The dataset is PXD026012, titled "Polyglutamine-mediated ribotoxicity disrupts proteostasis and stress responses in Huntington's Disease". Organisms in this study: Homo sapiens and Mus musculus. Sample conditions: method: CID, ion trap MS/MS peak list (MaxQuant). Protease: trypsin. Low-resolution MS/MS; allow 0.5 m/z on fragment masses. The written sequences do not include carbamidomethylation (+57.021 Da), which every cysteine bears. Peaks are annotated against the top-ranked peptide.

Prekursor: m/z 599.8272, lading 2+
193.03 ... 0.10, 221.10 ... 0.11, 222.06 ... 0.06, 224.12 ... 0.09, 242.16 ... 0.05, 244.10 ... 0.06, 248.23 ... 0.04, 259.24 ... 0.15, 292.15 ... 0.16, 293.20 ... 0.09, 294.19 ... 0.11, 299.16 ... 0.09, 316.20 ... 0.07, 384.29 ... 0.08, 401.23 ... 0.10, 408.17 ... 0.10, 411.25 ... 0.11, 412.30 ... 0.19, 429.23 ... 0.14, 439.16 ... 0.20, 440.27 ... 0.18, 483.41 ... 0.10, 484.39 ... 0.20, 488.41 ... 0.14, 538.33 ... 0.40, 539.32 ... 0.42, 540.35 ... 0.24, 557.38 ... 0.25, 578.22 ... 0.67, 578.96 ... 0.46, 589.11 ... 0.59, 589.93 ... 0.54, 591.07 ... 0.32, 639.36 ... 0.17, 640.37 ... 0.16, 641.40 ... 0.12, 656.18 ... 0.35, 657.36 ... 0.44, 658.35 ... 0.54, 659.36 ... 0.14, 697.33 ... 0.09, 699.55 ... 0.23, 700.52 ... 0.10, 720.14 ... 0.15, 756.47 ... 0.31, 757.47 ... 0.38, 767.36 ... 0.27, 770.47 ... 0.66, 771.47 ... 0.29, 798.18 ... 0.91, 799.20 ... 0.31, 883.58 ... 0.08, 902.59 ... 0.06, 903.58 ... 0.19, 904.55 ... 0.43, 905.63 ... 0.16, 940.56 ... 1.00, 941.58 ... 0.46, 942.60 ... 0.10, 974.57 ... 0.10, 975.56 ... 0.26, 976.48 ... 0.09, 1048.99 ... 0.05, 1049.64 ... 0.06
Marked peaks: y_2 +FK = 294.19 | y_5 +YIE = 699.55 | y_6 +A = 770.47 | y_7 +I = 883.58 | y_8 +G = 940.56 | b_2 +SK[Carbamyl] = 259.24 | b_3 +G = 316.20 | b_4 +I = 429.23 | b_2-NH3 = 242.16 | b_3-NH3 = 299.16 | b_4-H2O = 411.25 | b_4-NH3 = 412.30 | b_5-NH3 = 483.41 | a_4 = 401.23 | y_5 M+1 = 700.52 | y_6 M+1 = 771.47 | y_8 M+1 = 941.58
Proposed sequence: SK[Carbamyl]GIAYIEFK
Conf.: 0.45
Not ruled out: [Carbamyl]-SKGIAYIEFK (prob. 0.40)
The fragments leave the site open.
Precursor neutral mass: 1197.640 Da